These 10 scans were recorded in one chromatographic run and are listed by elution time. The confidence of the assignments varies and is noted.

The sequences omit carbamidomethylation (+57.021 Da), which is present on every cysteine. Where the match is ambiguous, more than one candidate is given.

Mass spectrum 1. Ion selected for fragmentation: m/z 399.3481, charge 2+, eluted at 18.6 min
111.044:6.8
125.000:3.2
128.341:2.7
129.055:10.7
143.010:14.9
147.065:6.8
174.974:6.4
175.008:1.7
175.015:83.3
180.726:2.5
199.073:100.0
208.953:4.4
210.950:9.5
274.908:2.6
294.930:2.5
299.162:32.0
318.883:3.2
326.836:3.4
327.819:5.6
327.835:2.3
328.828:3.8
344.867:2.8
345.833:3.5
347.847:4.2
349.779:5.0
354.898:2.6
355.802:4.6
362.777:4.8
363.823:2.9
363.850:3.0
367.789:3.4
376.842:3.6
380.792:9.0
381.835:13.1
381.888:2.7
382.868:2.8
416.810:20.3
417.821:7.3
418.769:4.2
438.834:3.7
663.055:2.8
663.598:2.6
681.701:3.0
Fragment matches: no assignments
Proposed peptide: no peptide assigned

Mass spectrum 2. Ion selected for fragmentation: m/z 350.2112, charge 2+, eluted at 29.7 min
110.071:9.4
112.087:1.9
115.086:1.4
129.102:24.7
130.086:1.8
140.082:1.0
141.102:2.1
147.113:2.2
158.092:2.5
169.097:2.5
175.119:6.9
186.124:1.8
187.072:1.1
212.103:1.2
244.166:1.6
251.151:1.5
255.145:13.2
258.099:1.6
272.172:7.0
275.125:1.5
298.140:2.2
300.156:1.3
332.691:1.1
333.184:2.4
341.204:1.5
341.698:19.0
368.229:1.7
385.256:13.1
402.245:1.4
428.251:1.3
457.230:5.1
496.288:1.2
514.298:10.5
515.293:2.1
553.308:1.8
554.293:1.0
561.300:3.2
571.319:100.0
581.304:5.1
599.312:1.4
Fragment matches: no assignments
Proposed peptide: no peptide assigned

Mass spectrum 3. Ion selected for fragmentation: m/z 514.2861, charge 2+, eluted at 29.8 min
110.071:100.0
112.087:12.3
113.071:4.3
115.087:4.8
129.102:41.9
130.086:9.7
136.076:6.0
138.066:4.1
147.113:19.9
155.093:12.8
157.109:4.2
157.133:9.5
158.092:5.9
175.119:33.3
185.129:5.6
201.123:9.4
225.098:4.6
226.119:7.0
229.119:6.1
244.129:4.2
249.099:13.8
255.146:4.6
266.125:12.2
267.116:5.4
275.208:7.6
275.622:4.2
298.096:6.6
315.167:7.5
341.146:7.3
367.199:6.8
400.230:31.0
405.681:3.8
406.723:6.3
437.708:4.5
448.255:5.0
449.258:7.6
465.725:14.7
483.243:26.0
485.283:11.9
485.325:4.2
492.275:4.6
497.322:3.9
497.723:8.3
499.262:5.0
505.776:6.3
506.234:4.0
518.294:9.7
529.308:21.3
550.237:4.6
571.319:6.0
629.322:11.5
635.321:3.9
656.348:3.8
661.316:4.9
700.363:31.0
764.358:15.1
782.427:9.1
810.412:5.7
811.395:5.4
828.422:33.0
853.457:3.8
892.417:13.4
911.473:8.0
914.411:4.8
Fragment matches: no assignments
Proposed peptide: unidentified

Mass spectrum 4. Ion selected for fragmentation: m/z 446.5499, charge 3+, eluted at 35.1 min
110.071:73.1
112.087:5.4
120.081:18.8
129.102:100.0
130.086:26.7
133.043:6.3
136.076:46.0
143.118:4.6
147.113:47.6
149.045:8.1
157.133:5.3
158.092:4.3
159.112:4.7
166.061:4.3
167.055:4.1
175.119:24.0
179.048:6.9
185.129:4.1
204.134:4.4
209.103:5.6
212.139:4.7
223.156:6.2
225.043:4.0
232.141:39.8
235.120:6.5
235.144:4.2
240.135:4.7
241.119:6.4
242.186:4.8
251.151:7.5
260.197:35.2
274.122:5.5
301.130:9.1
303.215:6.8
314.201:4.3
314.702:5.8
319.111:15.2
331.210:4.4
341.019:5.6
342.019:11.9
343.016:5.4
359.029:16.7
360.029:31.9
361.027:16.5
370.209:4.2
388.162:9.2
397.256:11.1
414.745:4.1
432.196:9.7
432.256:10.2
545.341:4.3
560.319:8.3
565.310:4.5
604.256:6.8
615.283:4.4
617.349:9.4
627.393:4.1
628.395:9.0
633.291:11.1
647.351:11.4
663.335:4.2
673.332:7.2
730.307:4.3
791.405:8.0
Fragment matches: no assignments
Proposed peptide: none found

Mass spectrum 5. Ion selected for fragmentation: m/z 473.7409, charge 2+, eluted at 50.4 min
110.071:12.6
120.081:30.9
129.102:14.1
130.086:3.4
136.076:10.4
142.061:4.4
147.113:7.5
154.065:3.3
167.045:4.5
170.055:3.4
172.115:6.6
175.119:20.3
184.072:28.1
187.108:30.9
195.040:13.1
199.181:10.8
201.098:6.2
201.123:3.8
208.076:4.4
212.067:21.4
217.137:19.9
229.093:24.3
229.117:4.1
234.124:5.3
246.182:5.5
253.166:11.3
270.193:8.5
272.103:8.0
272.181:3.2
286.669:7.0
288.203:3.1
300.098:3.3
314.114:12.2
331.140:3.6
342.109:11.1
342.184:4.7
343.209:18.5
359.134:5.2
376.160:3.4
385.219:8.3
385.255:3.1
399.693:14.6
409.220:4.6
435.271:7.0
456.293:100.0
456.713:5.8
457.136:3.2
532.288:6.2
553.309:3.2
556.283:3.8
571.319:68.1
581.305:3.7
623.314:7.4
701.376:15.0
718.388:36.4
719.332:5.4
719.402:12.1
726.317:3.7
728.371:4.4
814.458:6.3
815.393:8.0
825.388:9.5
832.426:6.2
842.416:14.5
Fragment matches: no assignments
Proposed peptide: unidentified

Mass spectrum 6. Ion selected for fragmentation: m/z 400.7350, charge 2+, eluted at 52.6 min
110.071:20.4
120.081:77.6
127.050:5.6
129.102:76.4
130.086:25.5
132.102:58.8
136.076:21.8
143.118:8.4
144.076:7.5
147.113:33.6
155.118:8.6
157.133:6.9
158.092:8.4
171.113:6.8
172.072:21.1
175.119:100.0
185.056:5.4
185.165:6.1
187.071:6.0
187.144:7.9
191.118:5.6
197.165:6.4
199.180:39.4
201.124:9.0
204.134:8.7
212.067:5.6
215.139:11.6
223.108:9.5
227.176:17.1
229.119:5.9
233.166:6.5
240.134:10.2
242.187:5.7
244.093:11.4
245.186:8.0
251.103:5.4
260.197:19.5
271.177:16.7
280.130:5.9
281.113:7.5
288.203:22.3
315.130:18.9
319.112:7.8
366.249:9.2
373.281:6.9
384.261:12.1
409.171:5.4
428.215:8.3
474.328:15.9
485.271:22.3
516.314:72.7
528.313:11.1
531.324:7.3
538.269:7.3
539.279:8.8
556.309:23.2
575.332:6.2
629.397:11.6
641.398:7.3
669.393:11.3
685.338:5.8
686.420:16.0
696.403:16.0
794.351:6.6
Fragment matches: 144.08 a2, 158.09 y1-NH3, 172.07 b2, 175.12 y1, 271.18 y2-NH3, 288.20 y2, 384.26 y3-NH3, 516.31 y4, 629.40 y5, 669.39 y6-NH3, 686.42 y6
Proposed peptide: NGIDIIR (fairly confident, 85%); alternatively none of these (doubtful, 15%)
PTMs: none
Mass error: +0.3 ppm
Residues whose order the peaks leave open: D4-I5

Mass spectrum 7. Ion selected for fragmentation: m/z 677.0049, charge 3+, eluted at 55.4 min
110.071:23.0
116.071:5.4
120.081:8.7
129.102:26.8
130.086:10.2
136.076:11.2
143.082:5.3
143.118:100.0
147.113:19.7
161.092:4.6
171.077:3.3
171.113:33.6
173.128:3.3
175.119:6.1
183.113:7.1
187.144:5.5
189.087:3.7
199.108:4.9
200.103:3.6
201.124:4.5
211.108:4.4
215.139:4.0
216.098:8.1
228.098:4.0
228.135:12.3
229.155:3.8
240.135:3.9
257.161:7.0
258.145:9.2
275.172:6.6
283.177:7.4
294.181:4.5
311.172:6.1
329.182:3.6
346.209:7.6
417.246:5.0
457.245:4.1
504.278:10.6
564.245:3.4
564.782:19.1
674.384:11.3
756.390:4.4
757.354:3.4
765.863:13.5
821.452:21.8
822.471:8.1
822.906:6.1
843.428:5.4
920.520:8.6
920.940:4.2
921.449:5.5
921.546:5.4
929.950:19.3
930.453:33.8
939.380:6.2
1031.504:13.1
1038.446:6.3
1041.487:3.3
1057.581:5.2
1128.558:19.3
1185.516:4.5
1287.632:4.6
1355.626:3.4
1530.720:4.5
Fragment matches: no assignments
Proposed peptide: none found

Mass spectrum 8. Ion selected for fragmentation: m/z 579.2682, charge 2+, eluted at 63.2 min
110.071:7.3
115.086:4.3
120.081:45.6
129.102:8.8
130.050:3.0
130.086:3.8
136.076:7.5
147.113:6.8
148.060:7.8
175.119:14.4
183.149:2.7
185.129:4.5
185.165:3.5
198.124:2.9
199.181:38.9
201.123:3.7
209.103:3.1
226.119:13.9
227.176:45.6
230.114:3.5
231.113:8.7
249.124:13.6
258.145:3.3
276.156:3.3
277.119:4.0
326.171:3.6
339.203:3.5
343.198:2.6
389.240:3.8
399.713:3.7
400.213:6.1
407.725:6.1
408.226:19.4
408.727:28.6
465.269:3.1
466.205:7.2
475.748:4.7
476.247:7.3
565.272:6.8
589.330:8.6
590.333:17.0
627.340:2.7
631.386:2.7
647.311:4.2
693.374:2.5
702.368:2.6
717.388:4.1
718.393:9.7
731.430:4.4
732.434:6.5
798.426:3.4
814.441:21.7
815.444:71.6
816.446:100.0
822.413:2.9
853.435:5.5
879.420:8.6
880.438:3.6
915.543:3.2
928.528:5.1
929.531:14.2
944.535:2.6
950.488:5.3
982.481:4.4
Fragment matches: 120.08 imm. F, 130.05 y1-H2O, 148.06 y1, 693.37 b5, 822.41 b6, 879.42 b7
Proposed peptide: RIEFFEGME (tentative, 40%); alternatively none of these (tentative, 60%)

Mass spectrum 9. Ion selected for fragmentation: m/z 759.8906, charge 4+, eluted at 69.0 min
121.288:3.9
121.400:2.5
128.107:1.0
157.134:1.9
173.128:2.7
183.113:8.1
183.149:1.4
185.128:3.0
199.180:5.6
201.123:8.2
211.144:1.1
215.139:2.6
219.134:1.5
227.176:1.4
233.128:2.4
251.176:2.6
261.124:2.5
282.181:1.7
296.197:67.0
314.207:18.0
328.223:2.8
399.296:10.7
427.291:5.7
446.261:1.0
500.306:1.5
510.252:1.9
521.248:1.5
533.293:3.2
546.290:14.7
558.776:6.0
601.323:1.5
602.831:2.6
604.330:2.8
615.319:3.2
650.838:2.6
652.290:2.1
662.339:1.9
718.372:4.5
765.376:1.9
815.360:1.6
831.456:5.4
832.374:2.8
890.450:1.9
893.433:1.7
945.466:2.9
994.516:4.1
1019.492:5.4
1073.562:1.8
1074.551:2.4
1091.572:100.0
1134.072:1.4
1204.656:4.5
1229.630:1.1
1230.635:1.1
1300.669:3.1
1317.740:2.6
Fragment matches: 157.13 a2, 185.13 b2, 521.25 y4, 652.29 y5, 765.38 y6, 893.43 y7, 1134.07 y20^2
Proposed peptide: LAAEQASVPVALHLDHGTSFVQIMSCVR (fairly confident, 90%)
PTMs: only the fixed ones
Mass error: +0.4 ppm
Residues whose order the peaks leave open: L1-A2, A3-V8, P9-V21, S25-R28

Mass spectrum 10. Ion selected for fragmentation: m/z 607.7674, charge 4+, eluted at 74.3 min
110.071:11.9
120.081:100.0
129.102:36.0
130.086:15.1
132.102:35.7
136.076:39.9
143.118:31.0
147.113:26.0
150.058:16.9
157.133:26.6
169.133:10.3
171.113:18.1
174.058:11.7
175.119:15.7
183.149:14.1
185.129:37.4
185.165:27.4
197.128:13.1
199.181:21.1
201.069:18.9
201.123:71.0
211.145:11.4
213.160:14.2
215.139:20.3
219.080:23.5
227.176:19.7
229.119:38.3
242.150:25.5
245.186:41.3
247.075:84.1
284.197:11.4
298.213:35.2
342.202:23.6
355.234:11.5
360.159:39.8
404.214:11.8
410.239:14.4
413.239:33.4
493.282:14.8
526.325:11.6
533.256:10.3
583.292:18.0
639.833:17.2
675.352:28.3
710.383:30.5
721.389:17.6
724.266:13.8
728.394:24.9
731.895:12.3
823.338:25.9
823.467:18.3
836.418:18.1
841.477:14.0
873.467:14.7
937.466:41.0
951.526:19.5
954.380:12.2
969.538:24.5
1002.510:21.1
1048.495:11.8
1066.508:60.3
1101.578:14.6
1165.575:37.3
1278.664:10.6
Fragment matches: no assignments
Proposed peptide: not identified

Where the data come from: Digested with trypsin. Spectra were acquired by HCD fragmentation; the instrument was Orbitrap Exploris 480.